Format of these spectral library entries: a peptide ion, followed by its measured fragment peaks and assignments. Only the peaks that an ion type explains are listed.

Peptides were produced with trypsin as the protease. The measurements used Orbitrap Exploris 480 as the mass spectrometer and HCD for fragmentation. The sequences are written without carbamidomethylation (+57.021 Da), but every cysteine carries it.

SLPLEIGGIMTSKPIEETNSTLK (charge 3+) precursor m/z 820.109
> 129.10,0.61 y(1)-18
> 130.09,0.08 y(1)-17
> 147.11,0.22 y(1)
> 173.13,0.76 a(2)
> 183.15,0.74 int. LP-28
> 201.12,0.22 b(2)
> 202.08,0.05 int. NS
> 211.14,0.48 int. LP
> 215.14,0.08 int. TL
> 216.13,0.14 int. SK
> 228.13,0.08 int. IGG
> 243.13,0.08 int. LE
> 260.20,0.07 y(2)
> 298.18,0.07 b(3)
> 299.17,0.07 int. TSK-18
> 317.18,0.06 int. TSK
> 340.19,0.65 int. PLE
> 453.27,0.16 int. LPLE
> 566.30,0.13 y(10)^2
> 567.31,0.08 int. PLEIGG
> 663.37,0.07 y(6)
> 753.40,0.14 y(21)^3
> 789.91,0.10 y(14)^2
> 792.41,0.09 y(7)
> 874.96,0.10 y(16)^2
> 894.47,0.06 y(17)-18^2
> 903.47,0.44 y(17)^2
> 921.45,0.16 y(8)
> 960.01,0.29 y(18)^2
> 1015.53,0.09 y(19)-18^2
> 1024.53,0.38 y(19)^2
> 1034.54,0.07 y(9)
> 1081.07,0.17 y(20)^2
> 1129.60,0.20 y(21)^2
> 1131.59,1.00 y(10)
> 1259.69,0.09 y(11)
> 1346.72,0.12 y(12)
> 1447.76,0.11 y(13)
> 1578.80,0.09 y(14)
Reliability: very high, 99%

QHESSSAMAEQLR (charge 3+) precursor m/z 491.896
> 110.07,0.43 H immonium
> 158.09,0.05 y(1)-17
> 173.09,0.05 int. AE-28
> 175.12,0.24 y(1)
> 201.09,0.05 int. AE
> 248.11,0.07 b(2)-18
> 249.10,0.11 b(2)-17
> 266.13,0.07 b(2)
> 288.20,0.07 y(2)
> 378.14,0.06 b(3)-17
> 395.17,0.07 b(3)
> 399.23,0.04 y(3)-17
> 416.26,0.24 y(3)
> 465.17,0.08 b(4)-17
> 482.20,0.07 b(4)
> 527.29,0.05 y(4)-18
> 545.30,0.43 y(4)
> 598.33,0.04 y(5)-18
> 616.34,1.00 y(5)
> 638.25,0.13 b(6)-18
> 656.26,0.05 b(6)
> 699.30,0.05 a(7)
> 709.29,0.19 b(7)-18
> 727.30,0.19 b(7)
> 747.38,0.31 y(6)
Reliability: very high, 99%

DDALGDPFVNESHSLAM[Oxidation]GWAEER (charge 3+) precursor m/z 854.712
> 110.07,0.07 H immonium
> 120.08,0.12 F immonium
> 157.13,0.11 int. AL-28
> 175.12,0.14 y(1)
> 185.13,0.08 int. AL
> 203.07,0.14 a(2)
> 217.13,0.10 int. PF-28
> 231.06,0.76 b(2)
> 245.13,0.14 int. PF
> 270.11,0.04 int. GDP
> 274.10,0.16 a(3)
> 284.09,0.05 b(3)-18
> 286.14,0.08 int. LGD
> 302.10,1.00 b(3)
> 304.16,0.11 y(2)
> 344.20,0.07 int. PFV
> 357.18,0.05 int. DALG
> 415.18,0.08 b(4)
> 417.18,0.05 int. GDPF
> 433.20,0.04 y(3)
> 504.24,0.09 y(4)
> 587.28,0.06 int. PFVNE
> 747.34,0.14 y(6)
> 816.86,0.10 y(14)^2
> 830.38,0.07 y(7)-64
> 866.39,0.09 y(15)^2
> 894.38,0.07 y(7)
> 901.42,0.11 y(8)-64
> 939.93,0.06 y(16)^2
> 956.45,0.34 y(17)-64^2
> 965.41,0.12 y(8)
> 979.45,0.05 y(17)-18^2
> 979.95,0.09 y(17)-17^2
> 988.45,0.48 y(17)^2
> 1014.49,0.08 y(9)-64
> 1042.48,0.13 y(19)-64^2
> 1074.47,0.18 y(19)^2
> 1078.50,0.08 y(9)
> 1101.53,0.13 y(10)-64
> 1165.53,0.17 y(10)
> 1238.59,0.09 y(11)-64
> 1302.59,0.08 y(11)
> 1325.62,0.08 y(12)-64
> 1389.62,0.07 y(12)
> 1568.71,0.06 y(14)-64
> 1632.71,0.06 y(14)
Reliability: very high, 99%